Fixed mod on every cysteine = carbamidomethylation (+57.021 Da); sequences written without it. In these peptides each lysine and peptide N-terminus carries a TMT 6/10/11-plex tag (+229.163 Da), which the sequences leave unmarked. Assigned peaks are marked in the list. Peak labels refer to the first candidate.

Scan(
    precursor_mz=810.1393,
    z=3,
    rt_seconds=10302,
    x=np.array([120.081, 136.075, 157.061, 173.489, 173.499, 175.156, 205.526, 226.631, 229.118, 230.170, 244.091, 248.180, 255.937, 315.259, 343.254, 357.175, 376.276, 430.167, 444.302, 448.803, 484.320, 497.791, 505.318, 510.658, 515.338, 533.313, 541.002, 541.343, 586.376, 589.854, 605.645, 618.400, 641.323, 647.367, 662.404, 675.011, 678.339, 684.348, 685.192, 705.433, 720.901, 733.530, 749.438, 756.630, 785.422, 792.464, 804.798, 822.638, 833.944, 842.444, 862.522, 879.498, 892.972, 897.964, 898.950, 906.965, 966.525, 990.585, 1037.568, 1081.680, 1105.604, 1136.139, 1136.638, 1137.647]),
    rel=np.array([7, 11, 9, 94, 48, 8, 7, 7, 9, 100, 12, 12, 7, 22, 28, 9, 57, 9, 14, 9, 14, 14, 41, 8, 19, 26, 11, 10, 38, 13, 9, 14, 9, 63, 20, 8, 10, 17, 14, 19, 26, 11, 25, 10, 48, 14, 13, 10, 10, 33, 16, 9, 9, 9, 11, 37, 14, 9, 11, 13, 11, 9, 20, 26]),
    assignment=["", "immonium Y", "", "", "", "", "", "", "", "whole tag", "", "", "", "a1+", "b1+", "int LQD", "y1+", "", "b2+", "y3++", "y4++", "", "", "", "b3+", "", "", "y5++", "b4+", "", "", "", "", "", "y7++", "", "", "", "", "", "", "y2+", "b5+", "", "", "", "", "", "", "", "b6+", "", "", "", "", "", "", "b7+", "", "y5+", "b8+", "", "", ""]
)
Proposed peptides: {"ITAAYLQDIENAYKK": 0.99}
PTMs: only the fixed ones
Chemical formula: C103[13C]12H185N22[15N]3O31
Mass error: -0.9 ppm
Intensity explained: 35%
Backbone bonds with an ion: 13 of 14
Observed mass: 2427.396 Da

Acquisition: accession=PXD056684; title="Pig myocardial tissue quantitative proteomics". organism=Sus scrofa domesticus. Recorded for this sample: strain: Large White; material: myocardial tissue. Proteolysis was carried out with trypsin. MS instrument: Orbitrap Fusion | fragmentation: HCD.